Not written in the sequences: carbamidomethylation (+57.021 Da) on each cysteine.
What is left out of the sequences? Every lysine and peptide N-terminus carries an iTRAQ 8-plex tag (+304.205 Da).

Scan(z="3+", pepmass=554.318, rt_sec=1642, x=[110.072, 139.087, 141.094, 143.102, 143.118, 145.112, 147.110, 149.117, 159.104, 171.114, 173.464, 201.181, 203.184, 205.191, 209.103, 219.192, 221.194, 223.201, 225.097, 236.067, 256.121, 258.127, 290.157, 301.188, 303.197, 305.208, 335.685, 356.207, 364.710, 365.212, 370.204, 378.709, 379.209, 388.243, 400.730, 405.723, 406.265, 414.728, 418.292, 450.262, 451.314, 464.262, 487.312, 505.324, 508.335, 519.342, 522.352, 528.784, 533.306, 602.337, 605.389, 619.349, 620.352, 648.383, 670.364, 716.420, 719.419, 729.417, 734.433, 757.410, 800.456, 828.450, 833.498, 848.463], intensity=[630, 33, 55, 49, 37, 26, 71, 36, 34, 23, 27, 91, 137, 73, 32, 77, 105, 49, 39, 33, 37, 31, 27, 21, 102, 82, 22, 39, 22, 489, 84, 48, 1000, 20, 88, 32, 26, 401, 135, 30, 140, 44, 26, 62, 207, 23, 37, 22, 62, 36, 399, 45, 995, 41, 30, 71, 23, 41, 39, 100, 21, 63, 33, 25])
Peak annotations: 110.072 = imm(H) | 209.103 = internal HA | 303.197 = y3(2+) | 370.204 = b4-H2O(2+) | 379.209 = b4(2+) | 405.723 = b5-H2O(2+) | 414.728 = b5(2+) | 418.292 = b1 | 451.314 = y1 | 464.262 = b6(2+) | 487.312 = b2-H2O | 505.324 = b2 | 508.335 = y2 | 528.784 = b7(2+) | 602.337 = b3-H2O | 605.389 = y3 | 620.352 = b3 | 716.420 = y4-H2O | 729.417 = a4 | 734.433 = y4 | 757.410 = b4 | 800.456 = a5 | 828.450 = b5 | 833.498 = y5
Top hit: LSDHAVEPGK (prob. 99%)
Modifications: only the fixed ones; Monoisotopic mass: 1659.9405 Da; Intensity explained: 68%; Backbone bonds with an ion: 9 of 9; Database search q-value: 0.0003; Measured neutral mass: 1659.932 Da

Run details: Sampled organism(s): Sus scrofa domesticus. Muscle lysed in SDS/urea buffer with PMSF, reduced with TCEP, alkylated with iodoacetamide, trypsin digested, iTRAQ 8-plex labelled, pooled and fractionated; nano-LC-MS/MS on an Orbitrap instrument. The sample: run type: fraction series; strain: Duroc x Landrace x Large White crossbred; material: longissimus dorsi skeletal muscle; multiplexed diets: control (1.31% lysine), lysine deficiency (0.83% lysine), lysine rescue, pooled reference; fraction: 8. The proteins were cleaved with trypsin. MS2 spectra: HCD, acquired on Orbitrap Fusion.